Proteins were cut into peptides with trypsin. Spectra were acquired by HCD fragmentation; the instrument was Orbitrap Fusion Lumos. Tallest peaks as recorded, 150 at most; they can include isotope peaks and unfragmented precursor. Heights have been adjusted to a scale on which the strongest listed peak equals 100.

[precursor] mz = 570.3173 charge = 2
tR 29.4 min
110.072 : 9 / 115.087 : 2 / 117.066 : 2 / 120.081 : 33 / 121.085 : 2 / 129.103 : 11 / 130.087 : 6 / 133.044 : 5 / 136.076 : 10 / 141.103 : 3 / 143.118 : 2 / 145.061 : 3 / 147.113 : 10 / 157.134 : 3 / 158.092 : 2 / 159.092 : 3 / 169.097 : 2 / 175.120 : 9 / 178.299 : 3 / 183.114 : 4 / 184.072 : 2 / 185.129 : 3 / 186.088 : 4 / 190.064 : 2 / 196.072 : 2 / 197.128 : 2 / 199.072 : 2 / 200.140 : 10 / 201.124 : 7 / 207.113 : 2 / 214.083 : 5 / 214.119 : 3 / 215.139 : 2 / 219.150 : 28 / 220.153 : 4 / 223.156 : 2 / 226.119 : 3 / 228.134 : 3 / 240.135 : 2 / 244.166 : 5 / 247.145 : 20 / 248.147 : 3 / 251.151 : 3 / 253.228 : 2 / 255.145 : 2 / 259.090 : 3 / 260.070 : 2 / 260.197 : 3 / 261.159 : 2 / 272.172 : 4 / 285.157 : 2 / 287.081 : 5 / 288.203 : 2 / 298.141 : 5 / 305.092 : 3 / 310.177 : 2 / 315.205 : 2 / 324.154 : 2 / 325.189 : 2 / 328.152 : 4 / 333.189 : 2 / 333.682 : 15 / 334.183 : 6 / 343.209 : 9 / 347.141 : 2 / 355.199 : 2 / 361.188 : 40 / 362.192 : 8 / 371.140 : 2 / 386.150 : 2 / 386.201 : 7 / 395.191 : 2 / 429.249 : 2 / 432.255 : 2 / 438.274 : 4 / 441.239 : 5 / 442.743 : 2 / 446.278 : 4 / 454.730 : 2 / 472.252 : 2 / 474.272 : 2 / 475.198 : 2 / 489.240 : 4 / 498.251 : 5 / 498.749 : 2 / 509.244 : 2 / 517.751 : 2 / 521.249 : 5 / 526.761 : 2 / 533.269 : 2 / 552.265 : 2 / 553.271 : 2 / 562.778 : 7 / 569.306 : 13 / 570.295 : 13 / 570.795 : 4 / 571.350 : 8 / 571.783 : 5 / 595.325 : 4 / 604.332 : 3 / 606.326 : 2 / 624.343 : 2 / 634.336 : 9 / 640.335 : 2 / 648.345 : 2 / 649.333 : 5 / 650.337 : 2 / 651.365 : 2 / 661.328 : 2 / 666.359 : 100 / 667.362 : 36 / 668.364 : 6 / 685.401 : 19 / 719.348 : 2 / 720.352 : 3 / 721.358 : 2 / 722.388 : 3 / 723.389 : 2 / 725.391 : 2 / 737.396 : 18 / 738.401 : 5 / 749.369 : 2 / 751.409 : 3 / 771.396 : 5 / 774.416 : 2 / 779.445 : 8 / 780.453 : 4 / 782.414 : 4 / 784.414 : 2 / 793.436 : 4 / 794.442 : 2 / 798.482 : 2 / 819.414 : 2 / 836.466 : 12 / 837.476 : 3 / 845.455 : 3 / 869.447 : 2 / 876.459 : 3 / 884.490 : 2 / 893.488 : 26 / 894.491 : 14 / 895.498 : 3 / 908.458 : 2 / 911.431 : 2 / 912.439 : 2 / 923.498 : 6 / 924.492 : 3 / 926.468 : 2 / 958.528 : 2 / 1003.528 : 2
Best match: FVNLPPEAPR (prob. 0.99)
Mods: none
Bonds covered: 8 of 9
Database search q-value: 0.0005
Labelled peaks:
immonium F 120.08
immonium F M+1 121.09
internal-AP-CO 141.10
y1-NH3 158.09
internal-AP 169.10
y1 175.12
internal-NL-CO 200.14
internal-VN 214.12
a2 219.15
a2 M+1 220.15
internal-NL 228.13
b2 247.15
b2 M+1 248.15
y2-NH3 255.15
y2 272.17
y5^2 285.16
internal-PEA 298.14
internal-PPE 324.15
internal-NLP 325.19
a3 333.19
y6^2 333.68
y6^2 M+1 334.18
y3 343.21
b3 361.19
b3 M+1 362.19
internal-PPEA 395.19
a4 446.28
y4 472.25
b4 474.27
y6-H2O 648.35
y6-NH3 649.33
y6-NH3 M+1 650.34
y6 666.36
y6 M+1 667.36
y6 M+2 668.36
y7 779.45
y7 M+1 780.45
y8-NH3 876.46
y8 893.49
y8 M+1 894.49
y8 M+2 895.50